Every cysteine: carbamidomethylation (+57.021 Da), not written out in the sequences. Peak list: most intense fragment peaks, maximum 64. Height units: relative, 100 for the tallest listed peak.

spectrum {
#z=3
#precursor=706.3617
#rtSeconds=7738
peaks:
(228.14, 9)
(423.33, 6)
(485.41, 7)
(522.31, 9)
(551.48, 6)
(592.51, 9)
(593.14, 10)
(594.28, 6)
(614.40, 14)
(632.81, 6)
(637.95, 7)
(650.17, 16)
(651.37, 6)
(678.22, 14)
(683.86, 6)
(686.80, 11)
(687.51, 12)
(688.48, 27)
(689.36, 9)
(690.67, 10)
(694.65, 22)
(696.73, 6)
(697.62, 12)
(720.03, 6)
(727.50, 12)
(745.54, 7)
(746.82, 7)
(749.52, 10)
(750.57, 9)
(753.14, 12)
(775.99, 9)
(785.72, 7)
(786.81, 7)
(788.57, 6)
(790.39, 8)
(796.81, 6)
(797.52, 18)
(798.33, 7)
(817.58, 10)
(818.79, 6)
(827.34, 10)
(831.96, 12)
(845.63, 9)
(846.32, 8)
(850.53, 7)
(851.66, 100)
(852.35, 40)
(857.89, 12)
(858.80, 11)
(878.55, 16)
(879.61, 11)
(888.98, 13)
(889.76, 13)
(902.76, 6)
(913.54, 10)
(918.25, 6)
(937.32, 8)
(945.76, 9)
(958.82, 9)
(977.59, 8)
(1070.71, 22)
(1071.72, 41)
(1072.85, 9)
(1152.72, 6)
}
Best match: VNQIGTLTETFDAIEMAQK(+8.01)
Estimated confidence: 90%
PTMs: a heavy SILAC label on K19; Calculated monoisotopic mass: 2116.0602 Da; Mass error: +1.5 ppm; Intensity explained: 11%; Bonds covered: 9 of 18; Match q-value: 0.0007; From protein: Enolase (eno, A6QF85); Position in protein: 344-362; Measured neutral mass: 2116.063 Da; Order not shown by the fragments: V1-I4, G5-T6, E9-F11, D12-A13, M16-A17, Q18-K19
Annotation:
  485.41 y4
  614.40 y5
  696.73 y12²⁺
  727.50 y6
  753.14 y13²⁺
  827.34 b8
  831.96 y15²⁺
  913.54 y8
  918.25 b17²⁺

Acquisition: Derived from Staphylococcus aureus subsp. aureus str. Newman. Enzyme: trypsin. The peptide ions were fragmented by CID. Fragments were measured at unit resolution, so match them within 0.5 m/z.